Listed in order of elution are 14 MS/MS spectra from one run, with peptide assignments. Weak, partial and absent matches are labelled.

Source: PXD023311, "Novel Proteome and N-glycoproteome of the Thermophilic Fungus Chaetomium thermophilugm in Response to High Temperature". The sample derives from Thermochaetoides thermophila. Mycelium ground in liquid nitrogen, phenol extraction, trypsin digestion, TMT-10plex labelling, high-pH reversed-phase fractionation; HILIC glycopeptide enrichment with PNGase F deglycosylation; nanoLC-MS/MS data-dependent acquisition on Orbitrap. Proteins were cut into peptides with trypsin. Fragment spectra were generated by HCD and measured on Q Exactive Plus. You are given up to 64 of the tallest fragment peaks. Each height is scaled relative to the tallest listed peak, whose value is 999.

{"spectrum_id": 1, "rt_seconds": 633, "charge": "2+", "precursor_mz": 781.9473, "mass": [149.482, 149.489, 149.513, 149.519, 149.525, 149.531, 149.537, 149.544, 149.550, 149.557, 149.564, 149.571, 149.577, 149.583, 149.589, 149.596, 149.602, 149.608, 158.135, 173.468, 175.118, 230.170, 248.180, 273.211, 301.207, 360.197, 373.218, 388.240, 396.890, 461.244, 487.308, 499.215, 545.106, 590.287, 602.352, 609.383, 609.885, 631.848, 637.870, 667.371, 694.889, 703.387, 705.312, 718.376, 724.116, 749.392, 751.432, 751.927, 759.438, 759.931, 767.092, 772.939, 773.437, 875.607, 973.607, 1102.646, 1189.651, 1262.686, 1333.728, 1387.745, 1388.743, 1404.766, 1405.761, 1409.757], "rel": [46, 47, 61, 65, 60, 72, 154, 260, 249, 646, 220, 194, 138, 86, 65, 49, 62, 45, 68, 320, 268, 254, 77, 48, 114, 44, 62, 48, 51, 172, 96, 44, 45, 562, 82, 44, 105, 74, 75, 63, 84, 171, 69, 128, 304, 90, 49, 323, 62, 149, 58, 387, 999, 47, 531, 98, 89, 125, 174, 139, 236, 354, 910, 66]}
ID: [+229.1629]-ASLK[+229.1629]DETANR
How sure: very strong
Calculated monoisotopic mass: 1561.8830 Da
Backbone bonds with an ion: 8 of 9
Peak assignments:
175.118 y1
230.170 whole tag
273.211 a1
301.207 b1
360.197 y3
388.240 b2
461.244 y4
487.308 b5++
590.287 y5
602.352 b7++
631.848 y9++
637.870 b8++
694.889 b9++
705.312 y6
772.939 prec-H2O++
773.437 prec-NH3++
973.607 b5
1102.646 b6
1262.686 y9

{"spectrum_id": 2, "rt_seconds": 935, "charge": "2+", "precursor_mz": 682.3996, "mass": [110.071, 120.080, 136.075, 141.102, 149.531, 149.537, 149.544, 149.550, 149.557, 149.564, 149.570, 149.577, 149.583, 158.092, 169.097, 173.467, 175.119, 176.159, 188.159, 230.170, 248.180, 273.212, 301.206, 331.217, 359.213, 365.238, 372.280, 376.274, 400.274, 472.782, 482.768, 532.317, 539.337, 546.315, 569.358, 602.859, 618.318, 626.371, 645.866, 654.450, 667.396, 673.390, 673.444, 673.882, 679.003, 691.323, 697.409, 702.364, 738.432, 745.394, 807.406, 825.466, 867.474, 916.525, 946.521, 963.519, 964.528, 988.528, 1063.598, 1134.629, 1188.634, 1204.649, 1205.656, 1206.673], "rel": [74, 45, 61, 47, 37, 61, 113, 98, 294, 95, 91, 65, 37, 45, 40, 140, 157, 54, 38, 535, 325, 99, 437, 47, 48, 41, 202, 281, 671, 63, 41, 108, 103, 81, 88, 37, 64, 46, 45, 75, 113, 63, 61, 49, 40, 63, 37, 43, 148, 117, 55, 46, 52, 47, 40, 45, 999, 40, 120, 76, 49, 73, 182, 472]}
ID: [+229.1629]-AVPEAGAYK[+229.1629]
How sure: very strong
Calculated monoisotopic mass: 1362.7913 Da
Backbone bonds with an ion: 7 of 8
Peak assignments:
136.075 Y immonium
230.170 whole tag
273.212 a1
301.206 b1
372.280 a2
376.274 y1
400.274 b2
482.768 y7++
539.337 y2
626.371 b4
667.396 y4
673.390 prec-H2O++
673.882 prec-NH3++
697.409 b5
738.432 y5
825.466 b7
867.474 y6
946.521 y7-H2O
964.528 y7
988.528 b8
1063.598 y8

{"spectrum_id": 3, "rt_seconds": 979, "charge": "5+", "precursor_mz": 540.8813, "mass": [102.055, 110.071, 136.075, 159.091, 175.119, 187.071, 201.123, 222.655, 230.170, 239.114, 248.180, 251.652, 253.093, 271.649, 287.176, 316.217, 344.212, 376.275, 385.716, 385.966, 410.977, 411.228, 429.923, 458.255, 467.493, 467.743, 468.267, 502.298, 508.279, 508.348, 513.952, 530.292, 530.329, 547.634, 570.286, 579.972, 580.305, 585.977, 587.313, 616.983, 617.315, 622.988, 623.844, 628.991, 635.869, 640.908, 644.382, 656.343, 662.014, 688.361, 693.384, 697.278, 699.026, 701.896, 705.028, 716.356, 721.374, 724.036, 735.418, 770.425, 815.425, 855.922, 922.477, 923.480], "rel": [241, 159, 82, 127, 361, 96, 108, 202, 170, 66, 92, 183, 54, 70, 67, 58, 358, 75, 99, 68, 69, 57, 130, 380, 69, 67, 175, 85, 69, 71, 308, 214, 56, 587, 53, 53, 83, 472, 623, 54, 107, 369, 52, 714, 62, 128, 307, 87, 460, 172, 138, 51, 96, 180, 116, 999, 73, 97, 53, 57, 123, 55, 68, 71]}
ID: [+229.1629]-NWGEVEDTHDVEK[+229.1629]EELRR with an M+1 precursor
How sure: very strong
Calculated monoisotopic mass: 2698.3717 Da
Backbone bonds with an ion: 14 of 17
Peak assignments:
102.055 E immonium
110.071 H immonium
159.091 W immonium
175.119 y1
187.071 int(GE)
222.655 y3++
230.170 whole tag
239.114 int(TH)
253.093 int(HD)
287.176 y4++
316.217 a1
344.212 b1
429.923 y8+++
468.267 y9+++
502.298 a2
513.952 y10+++
530.292 b2
530.329 y6++
547.634 y11+++
570.286 b3-NH3
585.977 y12+++
587.313 b3
628.991 y13+++
635.869 y8-NH3++
644.382 y8++
662.014 y14+++
688.361 a4
693.384 y9-NH3++
701.896 y9++
705.028 y15+++
716.356 b4
724.036 y16+++
770.425 y10++
815.425 b5

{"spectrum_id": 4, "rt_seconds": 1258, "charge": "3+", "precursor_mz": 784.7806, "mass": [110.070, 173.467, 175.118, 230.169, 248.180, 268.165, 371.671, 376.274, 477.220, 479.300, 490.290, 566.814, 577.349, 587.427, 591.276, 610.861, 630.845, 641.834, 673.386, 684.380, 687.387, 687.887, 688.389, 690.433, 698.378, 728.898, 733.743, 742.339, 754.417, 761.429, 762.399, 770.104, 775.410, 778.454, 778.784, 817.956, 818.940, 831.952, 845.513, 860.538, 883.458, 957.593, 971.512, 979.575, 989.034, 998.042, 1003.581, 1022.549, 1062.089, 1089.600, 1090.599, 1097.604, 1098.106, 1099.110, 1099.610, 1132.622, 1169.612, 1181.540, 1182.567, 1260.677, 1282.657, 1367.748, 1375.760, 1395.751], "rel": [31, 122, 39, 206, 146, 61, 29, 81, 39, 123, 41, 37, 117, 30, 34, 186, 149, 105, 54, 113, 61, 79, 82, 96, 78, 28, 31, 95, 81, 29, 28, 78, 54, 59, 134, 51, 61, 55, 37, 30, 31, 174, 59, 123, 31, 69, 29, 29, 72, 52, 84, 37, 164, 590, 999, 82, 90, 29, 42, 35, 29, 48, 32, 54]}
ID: no confident match

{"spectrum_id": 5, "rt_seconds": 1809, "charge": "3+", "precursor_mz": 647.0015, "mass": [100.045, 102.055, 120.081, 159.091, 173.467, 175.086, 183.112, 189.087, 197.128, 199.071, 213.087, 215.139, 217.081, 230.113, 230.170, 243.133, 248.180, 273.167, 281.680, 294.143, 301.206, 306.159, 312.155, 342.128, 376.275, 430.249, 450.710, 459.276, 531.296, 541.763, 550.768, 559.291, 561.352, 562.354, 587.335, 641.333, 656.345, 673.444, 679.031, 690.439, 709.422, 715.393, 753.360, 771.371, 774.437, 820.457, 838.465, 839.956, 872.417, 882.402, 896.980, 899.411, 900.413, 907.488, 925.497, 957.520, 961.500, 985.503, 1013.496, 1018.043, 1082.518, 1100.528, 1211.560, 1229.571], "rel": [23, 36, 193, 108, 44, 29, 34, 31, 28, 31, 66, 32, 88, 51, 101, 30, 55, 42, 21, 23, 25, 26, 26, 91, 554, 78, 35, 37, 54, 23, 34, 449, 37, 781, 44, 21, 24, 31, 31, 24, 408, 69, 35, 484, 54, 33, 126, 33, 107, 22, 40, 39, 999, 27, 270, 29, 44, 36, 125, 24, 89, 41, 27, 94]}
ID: [+229.1629]-AEEPDEISEFWK[+229.1629] with an M+1 precursor
How sure: very strong
Calculated monoisotopic mass: 1936.9824 Da
Backbone bonds with an ion: 11 of 11
Peak assignments:
102.055 E immonium
120.081 F immonium
159.091 W immonium
189.087 int(SE-CO)
199.071 int(SE-H2O)
213.087 int(PD)
215.139 int(EI-CO)
217.081 int(SE)
230.170 whole tag
243.133 int(EI)
273.167 y2-NH3++
281.680 y2++
301.206 b1
342.128 int(EPD)
376.275 y1
430.249 b2
531.296 a3
559.291 b3
562.354 y2
656.345 b4
709.422 y3
753.360 b5-H2O
771.371 b5
820.457 y4-H2O
838.465 y4
872.417 a6
882.402 b6-H2O
900.413 b6
907.488 y5-H2O
925.497 y5
985.503 a7
1013.496 b7
1082.518 b8-H2O
1100.528 b8
1211.560 b9-H2O
1229.571 b9

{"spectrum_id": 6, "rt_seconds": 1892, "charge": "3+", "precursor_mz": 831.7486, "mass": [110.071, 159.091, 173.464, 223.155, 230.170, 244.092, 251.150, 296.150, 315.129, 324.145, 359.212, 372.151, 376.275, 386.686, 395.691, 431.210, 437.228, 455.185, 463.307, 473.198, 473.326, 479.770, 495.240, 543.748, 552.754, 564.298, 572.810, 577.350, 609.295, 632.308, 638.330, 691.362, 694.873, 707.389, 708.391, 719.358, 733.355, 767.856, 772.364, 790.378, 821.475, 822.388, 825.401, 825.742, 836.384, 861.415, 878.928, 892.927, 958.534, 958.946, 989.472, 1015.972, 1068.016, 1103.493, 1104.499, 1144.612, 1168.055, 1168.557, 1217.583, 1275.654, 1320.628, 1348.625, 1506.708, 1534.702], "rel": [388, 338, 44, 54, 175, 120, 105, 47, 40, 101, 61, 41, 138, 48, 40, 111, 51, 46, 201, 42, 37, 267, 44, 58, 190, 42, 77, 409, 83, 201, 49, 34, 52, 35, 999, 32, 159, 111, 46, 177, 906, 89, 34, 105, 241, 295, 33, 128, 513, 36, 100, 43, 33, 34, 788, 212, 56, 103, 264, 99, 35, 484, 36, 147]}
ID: [+229.1629]-ESGETGAQDIMWHLMNSK[+229.1629] with an M+1 precursor
How sure: very strong
Calculated monoisotopic mass: 2491.2241 Da
Backbone bonds with an ion: 15 of 17
Peak assignments:
110.071 H immonium
159.091 W immonium
223.155 y2-H2O++
230.170 whole tag
244.092 int(QD)
251.150 int(HL)
296.150 int(WH-CO)
315.129 int(AQD)
324.145 int(WH)
359.212 b1
372.151 int(GAQD)
376.275 y1
431.210 int(IMW)
437.228 int(WHL)
455.185 int(MWH)
463.307 y2
479.770 y6++
564.298 y7-NH3++
572.810 y7++
577.350 y3
632.308 b4
638.330 y8++
691.362 y4-NH3
694.873 y9++
708.391 y4
733.355 b5
772.364 b6-H2O
790.378 b6
821.475 y5
825.742 prec-NH3+++
836.384 b13++
861.415 b7
892.927 b14++
958.534 y6
989.472 b8
1104.499 b9
1144.612 y7
1217.583 b10
1275.654 y8
1320.628 a11
1348.625 b11
1506.708 a12
1534.702 b12

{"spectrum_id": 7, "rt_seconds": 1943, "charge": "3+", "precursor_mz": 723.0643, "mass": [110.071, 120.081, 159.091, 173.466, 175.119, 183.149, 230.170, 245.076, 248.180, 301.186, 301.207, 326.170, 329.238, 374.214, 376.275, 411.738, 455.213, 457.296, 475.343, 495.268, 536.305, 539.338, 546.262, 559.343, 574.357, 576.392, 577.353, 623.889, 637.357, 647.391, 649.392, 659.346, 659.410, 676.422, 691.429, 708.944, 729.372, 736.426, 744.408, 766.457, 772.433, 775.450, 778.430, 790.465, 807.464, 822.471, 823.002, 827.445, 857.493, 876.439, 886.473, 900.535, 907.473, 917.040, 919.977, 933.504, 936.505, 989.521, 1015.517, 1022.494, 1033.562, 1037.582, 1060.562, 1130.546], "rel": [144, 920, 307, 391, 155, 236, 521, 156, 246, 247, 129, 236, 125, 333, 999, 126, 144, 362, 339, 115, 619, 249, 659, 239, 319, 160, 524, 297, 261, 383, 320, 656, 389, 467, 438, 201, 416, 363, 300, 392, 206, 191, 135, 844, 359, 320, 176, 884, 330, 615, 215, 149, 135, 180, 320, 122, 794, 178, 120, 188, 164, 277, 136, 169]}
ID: [+229.1629]-AALSDGLFQPNPWYK[+229.1629] with an M+2 precursor
How sure: very strong
Calculated monoisotopic mass: 2164.1723 Da
Backbone bonds with an ion: 8 of 14
Peak assignments:
120.081 F immonium
159.091 W immonium
230.170 whole tag
301.207 b1
376.275 y1
411.738 y4++
539.338 y2
744.408 b6
822.471 y4
857.493 b7
936.505 y5
1033.562 y6

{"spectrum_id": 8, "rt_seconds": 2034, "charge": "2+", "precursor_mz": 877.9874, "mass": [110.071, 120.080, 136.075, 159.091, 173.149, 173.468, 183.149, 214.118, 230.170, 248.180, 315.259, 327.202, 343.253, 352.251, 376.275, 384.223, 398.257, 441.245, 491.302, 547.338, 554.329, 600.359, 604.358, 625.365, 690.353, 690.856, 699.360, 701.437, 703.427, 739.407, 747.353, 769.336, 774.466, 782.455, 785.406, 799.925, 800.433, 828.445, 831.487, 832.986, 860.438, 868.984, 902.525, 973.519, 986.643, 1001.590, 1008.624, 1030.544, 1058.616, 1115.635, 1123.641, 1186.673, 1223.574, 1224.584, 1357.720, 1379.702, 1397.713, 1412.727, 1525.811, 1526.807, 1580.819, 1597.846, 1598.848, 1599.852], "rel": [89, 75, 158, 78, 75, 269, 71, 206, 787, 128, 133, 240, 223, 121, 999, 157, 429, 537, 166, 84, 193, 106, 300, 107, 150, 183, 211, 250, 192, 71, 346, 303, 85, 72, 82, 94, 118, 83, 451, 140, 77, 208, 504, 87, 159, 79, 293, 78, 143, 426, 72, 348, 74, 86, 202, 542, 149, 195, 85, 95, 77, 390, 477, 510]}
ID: [+229.1629]-IC[+57.0215]EDILGVLDK[+229.1629] with a sodium ion in place of a proton (+21.982 Da) (unlocalised)
How sure: strong
Peak assignments:
230.170 whole tag
315.259 a1
343.253 b1
376.275 y1
747.353 b4
782.455 y5
860.438 b5
868.984 prec-H2O++
973.519 b6
1008.624 y7
1030.544 b7
1123.641 y8
1379.702 b10
1412.727 y10

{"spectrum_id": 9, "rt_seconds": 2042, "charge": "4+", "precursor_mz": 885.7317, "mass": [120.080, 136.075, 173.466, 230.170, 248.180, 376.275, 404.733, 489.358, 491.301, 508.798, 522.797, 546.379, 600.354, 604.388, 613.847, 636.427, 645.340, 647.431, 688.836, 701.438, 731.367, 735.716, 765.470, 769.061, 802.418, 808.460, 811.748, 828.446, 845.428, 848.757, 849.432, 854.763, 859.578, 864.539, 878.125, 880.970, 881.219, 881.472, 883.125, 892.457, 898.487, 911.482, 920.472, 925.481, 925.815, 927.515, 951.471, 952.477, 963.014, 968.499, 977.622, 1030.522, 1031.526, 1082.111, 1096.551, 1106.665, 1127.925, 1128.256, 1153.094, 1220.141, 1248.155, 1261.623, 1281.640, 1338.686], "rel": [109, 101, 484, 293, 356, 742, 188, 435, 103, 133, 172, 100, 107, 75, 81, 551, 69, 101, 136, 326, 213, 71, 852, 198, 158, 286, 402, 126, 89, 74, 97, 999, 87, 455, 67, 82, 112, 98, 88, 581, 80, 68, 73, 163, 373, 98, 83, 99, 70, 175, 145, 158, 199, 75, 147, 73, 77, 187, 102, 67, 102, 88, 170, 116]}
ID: [+229.1629]-ARFSDVHGC[+57.0215]DEAK[+229.1629]EELQELVEFLK[+229.1629] with an M+3 precursor
How sure: strong
Calculated monoisotopic mass: 3535.8590 Da
Backbone bonds with an ion: 10 of 23
Peak assignments:
120.080 F immonium
230.170 whole tag
376.275 y1
489.358 y2
636.427 y3
765.470 y4
864.539 y5
878.125 y18+++
977.622 y6
1082.111 y14++
1106.665 y7
1248.155 y17++

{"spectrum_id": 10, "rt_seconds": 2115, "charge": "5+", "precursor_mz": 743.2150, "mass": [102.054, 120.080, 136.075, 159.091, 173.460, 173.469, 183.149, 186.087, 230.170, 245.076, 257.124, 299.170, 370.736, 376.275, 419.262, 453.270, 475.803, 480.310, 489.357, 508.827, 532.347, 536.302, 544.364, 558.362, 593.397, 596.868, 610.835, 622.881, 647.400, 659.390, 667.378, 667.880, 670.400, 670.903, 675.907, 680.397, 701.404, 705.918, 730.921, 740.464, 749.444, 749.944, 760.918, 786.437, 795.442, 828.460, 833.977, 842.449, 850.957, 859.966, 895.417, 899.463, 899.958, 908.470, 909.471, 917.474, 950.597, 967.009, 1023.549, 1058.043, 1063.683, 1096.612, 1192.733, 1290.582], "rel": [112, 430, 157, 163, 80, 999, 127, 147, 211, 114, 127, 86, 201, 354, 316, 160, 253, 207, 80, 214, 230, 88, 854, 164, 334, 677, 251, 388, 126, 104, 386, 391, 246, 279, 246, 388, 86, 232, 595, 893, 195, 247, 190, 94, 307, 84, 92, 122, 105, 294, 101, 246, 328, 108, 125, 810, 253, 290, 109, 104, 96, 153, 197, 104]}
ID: [+229.1629]-HLLFPLLEFAAGQLVDEETN[+0.9840]EVK[+229.1629]DPAK[+229.1629]
How sure: very strong
Calculated monoisotopic mass: 3711.0380 Da
Backbone bonds with an ion: 22 of 26
Peak assignments:
102.054 E immonium
120.080 F immonium
186.087 int(GQ)
230.170 whole tag
245.076 int(DE)
257.124 int(AGQ)
299.170 int(GQL)
370.736 b4++
376.275 y1
419.262 b5++
453.270 int(PLLE)
475.803 b6++
480.310 b2
508.827 y5++
532.347 b7++
544.364 y3
558.362 y6++
593.397 b3
596.868 b8++
622.881 y7++
659.390 y4
670.400 b9++
670.903 b9++ isotope
680.397 y8++
701.404 int(N[+0.9840]EVK[+229.1629])
705.918 b10++
730.921 y9++
740.464 b4
786.437 y10-H2O++
795.442 y10++
833.977 b13++
850.957 y11-H2O++
859.966 y11++
908.470 y12-H2O++
917.474 y12++
950.597 b6
967.009 y13++
1023.549 y14++
1063.683 b7
1192.733 b8

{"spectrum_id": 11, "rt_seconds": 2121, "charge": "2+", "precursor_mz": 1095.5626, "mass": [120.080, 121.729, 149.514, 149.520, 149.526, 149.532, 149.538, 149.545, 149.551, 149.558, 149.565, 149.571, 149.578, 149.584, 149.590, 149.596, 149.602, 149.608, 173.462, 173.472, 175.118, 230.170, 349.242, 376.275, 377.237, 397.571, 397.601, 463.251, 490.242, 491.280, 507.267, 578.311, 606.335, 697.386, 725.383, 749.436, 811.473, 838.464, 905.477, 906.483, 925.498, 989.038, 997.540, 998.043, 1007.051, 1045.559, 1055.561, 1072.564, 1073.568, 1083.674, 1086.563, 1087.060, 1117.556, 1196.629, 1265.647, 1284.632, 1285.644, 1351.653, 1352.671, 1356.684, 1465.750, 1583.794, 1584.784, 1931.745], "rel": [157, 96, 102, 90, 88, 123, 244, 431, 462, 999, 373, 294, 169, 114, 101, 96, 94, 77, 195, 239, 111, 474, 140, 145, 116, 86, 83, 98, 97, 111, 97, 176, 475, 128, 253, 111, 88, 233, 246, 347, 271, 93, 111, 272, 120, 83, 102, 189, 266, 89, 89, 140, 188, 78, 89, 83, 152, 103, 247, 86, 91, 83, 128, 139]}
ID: [+229.1629]-FGGSFISFPDAIDVFGQR with an M+1 precursor
How sure: very strong
Calculated monoisotopic mass: 2188.1156 Da
Backbone bonds with an ion: 11 of 17
Peak assignments:
120.080 F immonium
175.118 y1
230.170 whole tag
349.242 a1
377.237 b1
490.242 y4-NH3
491.280 b3
507.267 y4
578.311 b4
606.335 y5
697.386 a5
725.383 b5
838.464 b6
905.477 y8
906.483 y8 isotope
925.498 b7
1072.564 b8
1073.568 b8 isotope
1117.556 y10
1284.632 b10
1285.644 b10 isotope
1351.653 y12
1583.794 b13
1584.784 b13 isotope

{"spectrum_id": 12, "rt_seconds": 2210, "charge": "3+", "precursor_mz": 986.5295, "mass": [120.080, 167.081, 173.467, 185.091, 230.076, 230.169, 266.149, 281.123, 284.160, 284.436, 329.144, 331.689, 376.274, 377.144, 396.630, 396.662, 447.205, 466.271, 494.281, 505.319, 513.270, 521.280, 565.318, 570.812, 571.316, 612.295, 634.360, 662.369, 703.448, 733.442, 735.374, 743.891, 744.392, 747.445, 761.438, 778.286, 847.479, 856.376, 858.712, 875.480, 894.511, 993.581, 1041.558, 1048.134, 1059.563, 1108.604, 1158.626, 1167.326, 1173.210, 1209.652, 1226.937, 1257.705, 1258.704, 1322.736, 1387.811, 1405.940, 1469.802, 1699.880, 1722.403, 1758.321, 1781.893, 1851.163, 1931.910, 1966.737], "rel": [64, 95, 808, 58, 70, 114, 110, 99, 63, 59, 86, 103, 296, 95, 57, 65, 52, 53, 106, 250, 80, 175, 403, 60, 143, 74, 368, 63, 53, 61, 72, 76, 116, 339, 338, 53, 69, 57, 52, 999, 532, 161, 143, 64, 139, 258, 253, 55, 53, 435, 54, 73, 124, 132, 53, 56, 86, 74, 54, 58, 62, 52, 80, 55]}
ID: [+229.1629]-TYAPVNPSVVNDFITDVFIEEK[+229.1629] with an M+2 precursor
How sure: very strong
Calculated monoisotopic mass: 2954.5683 Da
Backbone bonds with an ion: 18 of 21
Peak assignments:
120.080 F immonium
167.081 int(PS-H2O)
185.091 int(PS)
230.076 int(ND)
230.169 whole tag
266.149 int(PSV-H2O)
284.160 int(PSV)
329.144 int(VND)
376.274 y1
377.144 int(NDF)
494.281 b2
505.319 y2
565.318 b3
612.295 int(PSVVND)
634.360 y3
662.369 b4
733.442 a5
747.445 y4
761.438 b5
847.479 a6
875.480 b6
894.511 y5
993.581 y6
1041.558 b8-H2O
1059.563 b8
1108.604 y7
1158.626 b9
1209.652 y8
1257.705 b10
1258.704 b10 isotope
1322.736 y9
1469.802 y10

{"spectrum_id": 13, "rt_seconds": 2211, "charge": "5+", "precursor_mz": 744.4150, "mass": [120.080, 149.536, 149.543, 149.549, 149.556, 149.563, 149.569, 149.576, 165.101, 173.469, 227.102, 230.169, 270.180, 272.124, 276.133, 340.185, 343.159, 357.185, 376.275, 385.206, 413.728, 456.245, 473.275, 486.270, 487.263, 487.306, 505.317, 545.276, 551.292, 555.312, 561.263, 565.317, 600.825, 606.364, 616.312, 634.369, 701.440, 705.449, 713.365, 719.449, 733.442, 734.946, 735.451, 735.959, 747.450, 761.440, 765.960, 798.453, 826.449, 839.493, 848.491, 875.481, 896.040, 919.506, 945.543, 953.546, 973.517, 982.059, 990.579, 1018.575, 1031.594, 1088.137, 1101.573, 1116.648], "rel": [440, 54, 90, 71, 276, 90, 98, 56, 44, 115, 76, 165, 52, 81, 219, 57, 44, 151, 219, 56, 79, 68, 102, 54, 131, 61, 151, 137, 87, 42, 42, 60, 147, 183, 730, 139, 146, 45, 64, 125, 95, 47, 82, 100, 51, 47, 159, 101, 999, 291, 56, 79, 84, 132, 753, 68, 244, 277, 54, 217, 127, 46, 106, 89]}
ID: [+229.1629]-DAEAPIFQVADVGLVGDLFEK[+229.1629]VPELTEK[+229.1629] with an M+1 precursor
How sure: very strong
Calculated monoisotopic mass: 3716.0533 Da
Backbone bonds with an ion: 21 of 27
Peak assignments:
120.080 F immonium
227.102 int(PE)
230.169 whole tag
270.180 int(VGL)
272.124 int(AEA)
276.133 int(FQ)
340.185 int(PEL)
343.159 int(ADVG)
376.275 y1
385.206 int(VADV)
473.275 y6++
486.270 int(PIFQ)
487.306 y2-H2O
505.317 y2
545.276 b3
606.364 y3
616.312 b4
701.440 y8++
713.365 b5
719.449 y4
733.442 int(FEK[+229.1629]V)
765.960 y9++
798.453 a6
826.449 b6
839.493 y10++
848.491 y5
896.040 y11++
945.543 y6
953.546 y12++
973.517 b7
982.059 y13++
1031.594 y14++
1088.137 y15++
1101.573 b8
1116.648 y16++

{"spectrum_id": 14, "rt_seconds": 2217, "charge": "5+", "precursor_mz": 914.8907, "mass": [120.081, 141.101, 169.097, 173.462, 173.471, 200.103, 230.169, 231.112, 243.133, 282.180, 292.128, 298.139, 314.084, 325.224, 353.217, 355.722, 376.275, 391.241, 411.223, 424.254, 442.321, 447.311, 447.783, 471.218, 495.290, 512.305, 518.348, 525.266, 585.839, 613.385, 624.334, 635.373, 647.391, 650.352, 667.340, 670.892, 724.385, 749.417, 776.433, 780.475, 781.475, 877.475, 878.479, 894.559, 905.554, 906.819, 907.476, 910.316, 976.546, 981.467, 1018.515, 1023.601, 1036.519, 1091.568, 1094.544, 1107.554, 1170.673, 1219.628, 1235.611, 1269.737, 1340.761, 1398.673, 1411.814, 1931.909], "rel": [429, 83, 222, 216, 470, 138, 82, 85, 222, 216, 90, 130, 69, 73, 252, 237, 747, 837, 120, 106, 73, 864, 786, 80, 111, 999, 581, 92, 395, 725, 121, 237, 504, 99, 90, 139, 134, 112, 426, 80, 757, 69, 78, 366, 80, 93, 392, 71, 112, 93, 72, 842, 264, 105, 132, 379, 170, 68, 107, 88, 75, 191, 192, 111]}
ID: [+229.1629]-LVGNPALEFVAAPALAPAEVQVDQNLLAQYQAEMEEAAK[+229.1629] with an M+3 precursor
How sure: strong
Calculated monoisotopic mass: 4566.4086 Da
Backbone bonds with an ion: 18 of 38
Peak assignments:
120.081 F immonium
141.101 int(PA-CO)
169.097 int(PA)
200.103 int(AQ)
230.169 whole tag
243.133 int(LE)
282.180 int(PAL)
292.128 int(QY)
298.139 int(PAE)
353.217 int(APAL)
376.275 y1
411.223 int(PALE)
442.321 b2
447.311 y2
471.218 int(QVDQ)
518.348 y3
525.266 int(PAEVQ)
613.385 b4
624.334 int(PAEVQV)
647.391 y4
776.433 y5
781.475 b6
894.559 b7
907.476 y6
1018.515 y7-H2O
1023.601 b8
1036.519 y7
1107.554 y8
1170.673 b9
1235.611 y9
1269.737 b10
1398.673 y10
1411.814 b12